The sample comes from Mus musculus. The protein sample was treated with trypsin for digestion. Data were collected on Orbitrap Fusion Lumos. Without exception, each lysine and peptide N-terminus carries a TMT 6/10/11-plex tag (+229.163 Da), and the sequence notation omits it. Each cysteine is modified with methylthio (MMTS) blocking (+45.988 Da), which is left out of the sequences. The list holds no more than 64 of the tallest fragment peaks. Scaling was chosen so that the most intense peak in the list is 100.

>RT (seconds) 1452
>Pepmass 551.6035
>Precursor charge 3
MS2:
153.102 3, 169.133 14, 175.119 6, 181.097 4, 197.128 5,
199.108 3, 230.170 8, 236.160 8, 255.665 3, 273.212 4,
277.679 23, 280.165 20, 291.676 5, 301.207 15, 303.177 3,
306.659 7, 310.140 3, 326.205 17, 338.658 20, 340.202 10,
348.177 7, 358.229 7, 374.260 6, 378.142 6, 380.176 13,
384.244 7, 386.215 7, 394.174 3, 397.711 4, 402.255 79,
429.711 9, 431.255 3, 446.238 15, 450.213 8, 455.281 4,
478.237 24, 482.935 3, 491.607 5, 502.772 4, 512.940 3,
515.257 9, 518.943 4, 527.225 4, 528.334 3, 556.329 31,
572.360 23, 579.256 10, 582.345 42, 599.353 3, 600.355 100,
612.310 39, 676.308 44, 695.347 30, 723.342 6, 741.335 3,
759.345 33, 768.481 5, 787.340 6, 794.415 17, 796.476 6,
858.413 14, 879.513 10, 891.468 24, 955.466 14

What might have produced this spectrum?
ATPTPVT(+79.97)PEM(+15.99)QR
Conf.: almost certain, 99%
Other candidates: none

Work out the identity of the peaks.
int PV-CO 169.133 | y1 175.119 | int TP-H2O 181.097 | int PV 197.128 | int TP 199.108 | intact tag 230.170 | a1 273.212 | b1 301.207 | y2 303.177 | y5-CH4SO(2+) 306.659 | y5(2+) 338.658 | a2 374.260 | int PVT(+79.97) 378.142 | y6-H3PO4(2+) 380.176 | b2-H2O 384.244 | y3-CH4SO 386.215 | b2 402.255 | y7-H3PO4(2+) 429.711 | y3 450.213 | y8-H3PO4(2+) 478.237 | y4-CH4SO 515.257 | prec-H3PO4(3+) 518.943 | y8(2+) 527.225 | a4 572.360 | y4 579.256 | b4-H2O 582.345 | b4 600.355 | y5-CH4SO 612.310 | y5 676.308 | y6-H3PO4 759.345 | a6 768.481 | b6 796.476 | y7-H3PO4 858.413 | b7-H3PO4 879.513 | y8-H3PO4 955.466

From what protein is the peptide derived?
Nebulin (Neb, A0A571BF58), residues 7168 to 7179; number of other genes with the same peptide: 1.